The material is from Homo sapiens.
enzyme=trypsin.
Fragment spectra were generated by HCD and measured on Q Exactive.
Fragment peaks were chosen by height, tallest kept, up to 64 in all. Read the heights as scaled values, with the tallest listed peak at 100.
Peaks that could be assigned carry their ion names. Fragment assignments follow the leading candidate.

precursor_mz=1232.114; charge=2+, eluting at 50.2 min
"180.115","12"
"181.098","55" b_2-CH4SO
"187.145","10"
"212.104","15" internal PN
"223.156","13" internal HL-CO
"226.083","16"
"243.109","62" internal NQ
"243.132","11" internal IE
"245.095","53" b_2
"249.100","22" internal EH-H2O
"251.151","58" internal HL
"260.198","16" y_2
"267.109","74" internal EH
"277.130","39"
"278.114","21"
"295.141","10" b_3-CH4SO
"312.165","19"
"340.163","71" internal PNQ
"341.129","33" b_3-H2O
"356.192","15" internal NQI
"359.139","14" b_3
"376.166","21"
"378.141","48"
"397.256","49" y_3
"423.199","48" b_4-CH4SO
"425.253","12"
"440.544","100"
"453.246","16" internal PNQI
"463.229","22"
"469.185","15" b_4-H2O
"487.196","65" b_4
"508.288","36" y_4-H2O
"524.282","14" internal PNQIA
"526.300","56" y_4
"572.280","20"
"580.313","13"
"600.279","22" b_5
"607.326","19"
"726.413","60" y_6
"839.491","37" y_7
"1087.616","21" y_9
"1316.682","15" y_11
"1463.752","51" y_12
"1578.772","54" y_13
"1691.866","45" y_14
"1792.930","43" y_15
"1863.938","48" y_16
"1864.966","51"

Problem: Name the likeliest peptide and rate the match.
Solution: {"M[Oxidation]PNQIATLDFNDTFLSIEHLK": "99%"}

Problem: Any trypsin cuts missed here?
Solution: None present.

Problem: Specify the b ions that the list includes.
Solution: b2, b3, b4 and b5.

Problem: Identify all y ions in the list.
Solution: y2, y3, y4, y6, y7, y9, y11, y12, y13, y14, y15 and y16.

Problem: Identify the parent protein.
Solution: RNA helicase aquarius (AQR, O60306), residues 705 to 725.